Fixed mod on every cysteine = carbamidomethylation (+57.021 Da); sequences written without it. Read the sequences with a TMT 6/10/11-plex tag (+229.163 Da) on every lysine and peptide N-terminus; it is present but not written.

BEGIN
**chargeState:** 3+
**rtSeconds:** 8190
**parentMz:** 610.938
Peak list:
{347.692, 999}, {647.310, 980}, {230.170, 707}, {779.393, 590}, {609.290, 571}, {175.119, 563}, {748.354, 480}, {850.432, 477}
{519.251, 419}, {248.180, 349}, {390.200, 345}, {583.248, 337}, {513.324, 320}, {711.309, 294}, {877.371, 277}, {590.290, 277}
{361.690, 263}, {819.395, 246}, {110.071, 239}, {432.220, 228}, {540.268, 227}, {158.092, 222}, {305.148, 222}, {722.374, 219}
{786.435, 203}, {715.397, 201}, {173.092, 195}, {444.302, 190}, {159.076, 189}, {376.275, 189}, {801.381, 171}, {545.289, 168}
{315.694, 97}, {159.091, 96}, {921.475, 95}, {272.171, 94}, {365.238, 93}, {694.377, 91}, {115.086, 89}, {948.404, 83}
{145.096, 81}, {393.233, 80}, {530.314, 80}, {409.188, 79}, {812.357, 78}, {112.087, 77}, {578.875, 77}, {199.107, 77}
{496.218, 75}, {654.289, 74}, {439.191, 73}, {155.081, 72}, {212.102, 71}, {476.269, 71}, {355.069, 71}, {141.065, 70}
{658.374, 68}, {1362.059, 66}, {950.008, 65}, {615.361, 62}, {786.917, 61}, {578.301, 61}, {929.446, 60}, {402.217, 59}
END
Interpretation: YM[Oxidation]S[Phospho]IGAATGASSSM[Oxidation]R (confidence 99%)
Modifications: oxidation on M2, phosphorylation on S3 and oxidation on M14
Chemical formula: C68[13C]4H121N19[15N]O29PS2
Bonds covered: 11 of 14
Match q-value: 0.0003
Protein: Uncharacterized protein (CHLRE_03g168000v5, A0A2K3DWV8)
Taxon: Chlamydomonas reinhardtii
Precursor neutral mass: 1829.792 Da
Ion assignments: 647.310 -> y7-CH4SO; 230.170 -> cleaved tag; 779.393 -> b5-H3PO4; 609.290 -> b3-H3PO4; 175.119 -> y1; 748.354 -> y8-CH4SO; 850.432 -> b6-H3PO4; 519.251 -> y5-CH4SO; 583.248 -> y5; 711.309 -> y7; 877.371 -> b5; 590.290 -> y6-CH4SO; 819.395 -> y9-CH4SO; 432.220 -> y4-CH4SO; 540.268 -> b2; 158.092 -> y1-NH3; 722.374 -> b4-H3PO4; 921.475 -> b7-H3PO4; 365.238 -> a1; 948.404 -> b6; 393.233 -> b1; 409.188 -> y3; 812.357 -> y8; 112.087 -> Imm-R-NH3; 496.218 -> y4; 654.289 -> y6; 476.269 -> b2-CH4SO

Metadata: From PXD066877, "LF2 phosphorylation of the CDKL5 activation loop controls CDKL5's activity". The biological material was derived from Chlamydomonas reinhardtii. Recorded for this sample: method: TMT 6-plex, Q Exactive Plus. Digestion: trypsin. Ions fragmented via HCD.